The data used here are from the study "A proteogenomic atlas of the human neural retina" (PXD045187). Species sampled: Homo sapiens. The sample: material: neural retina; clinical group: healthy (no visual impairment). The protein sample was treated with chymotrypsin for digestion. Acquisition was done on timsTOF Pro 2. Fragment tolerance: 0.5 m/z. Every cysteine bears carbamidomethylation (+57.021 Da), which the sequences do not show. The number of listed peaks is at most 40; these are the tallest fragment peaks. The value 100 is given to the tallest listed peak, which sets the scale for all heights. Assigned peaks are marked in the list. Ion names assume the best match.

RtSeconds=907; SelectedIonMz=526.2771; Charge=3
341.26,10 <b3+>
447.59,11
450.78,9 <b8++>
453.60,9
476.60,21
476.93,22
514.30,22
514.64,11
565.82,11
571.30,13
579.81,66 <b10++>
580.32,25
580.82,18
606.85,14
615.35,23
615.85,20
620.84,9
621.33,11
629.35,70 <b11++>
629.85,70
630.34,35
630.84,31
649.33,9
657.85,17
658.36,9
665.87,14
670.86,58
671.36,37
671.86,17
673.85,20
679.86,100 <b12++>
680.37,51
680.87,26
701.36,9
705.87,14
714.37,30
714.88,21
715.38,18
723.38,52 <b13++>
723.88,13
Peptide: AIRKQSTDEEVTSL - high, 90%
Modifications: none | Bond coverage: 6 of 13 | Protein's organism: Homo sapiens | Neutral mass: 1575.809 Da | Peptide ends: one end was not made by the enzyme